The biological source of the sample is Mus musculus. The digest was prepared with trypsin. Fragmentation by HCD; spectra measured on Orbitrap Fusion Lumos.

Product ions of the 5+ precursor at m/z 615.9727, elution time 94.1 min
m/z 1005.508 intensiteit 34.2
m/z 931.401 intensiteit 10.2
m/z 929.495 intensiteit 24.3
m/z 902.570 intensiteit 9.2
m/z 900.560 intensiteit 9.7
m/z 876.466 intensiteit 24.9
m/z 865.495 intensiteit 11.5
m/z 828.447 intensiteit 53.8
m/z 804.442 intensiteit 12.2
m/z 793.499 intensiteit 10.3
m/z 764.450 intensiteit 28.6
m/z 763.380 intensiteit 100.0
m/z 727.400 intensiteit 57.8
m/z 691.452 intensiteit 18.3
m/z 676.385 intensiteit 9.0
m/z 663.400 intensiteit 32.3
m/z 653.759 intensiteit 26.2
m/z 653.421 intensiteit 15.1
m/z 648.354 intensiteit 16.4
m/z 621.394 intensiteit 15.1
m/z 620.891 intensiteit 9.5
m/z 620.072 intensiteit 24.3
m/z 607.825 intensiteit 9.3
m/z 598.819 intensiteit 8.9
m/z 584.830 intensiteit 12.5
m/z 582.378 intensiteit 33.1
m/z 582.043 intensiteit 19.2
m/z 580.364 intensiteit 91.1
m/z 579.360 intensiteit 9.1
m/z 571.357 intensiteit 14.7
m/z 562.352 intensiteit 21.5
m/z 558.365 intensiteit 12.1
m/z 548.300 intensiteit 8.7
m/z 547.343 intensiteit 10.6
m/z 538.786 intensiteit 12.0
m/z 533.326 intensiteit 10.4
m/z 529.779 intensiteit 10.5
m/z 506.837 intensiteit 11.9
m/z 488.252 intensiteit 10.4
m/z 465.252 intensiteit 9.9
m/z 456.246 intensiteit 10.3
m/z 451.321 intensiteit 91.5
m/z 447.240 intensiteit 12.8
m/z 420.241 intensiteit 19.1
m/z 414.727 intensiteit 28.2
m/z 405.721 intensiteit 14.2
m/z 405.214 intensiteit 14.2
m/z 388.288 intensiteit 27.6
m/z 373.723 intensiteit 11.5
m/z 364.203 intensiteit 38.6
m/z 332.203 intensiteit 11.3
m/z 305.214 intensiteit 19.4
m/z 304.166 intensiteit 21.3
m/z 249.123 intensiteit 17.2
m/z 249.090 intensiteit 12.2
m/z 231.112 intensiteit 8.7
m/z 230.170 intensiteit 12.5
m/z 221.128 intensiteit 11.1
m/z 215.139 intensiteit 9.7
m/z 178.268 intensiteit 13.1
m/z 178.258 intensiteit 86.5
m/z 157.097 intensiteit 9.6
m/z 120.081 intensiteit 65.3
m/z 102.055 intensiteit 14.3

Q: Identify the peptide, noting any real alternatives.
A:
- (tmtpro)-DIDDLELTLAK(tmtpro)VEK(tmtpro)EK(tmtpro), very high, 99%

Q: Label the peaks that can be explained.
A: 102.055 [imm. E], 305.214 [tag ion], 420.241 [b1], 451.321 [y1], 506.837 [y3++], 533.326 [b2], 558.365 [y6+++], 562.352 [y2-H2O], 571.357 [y4++], 580.364 [y2], 582.043 [y7+++], 582.378 [y7+++ isotope], 620.891 [y5++], 648.354 [b3], 653.421 [y9+++], 653.759 [y9+++ isotope], 763.380 [b4], 876.466 [b5], 1005.508 [b6]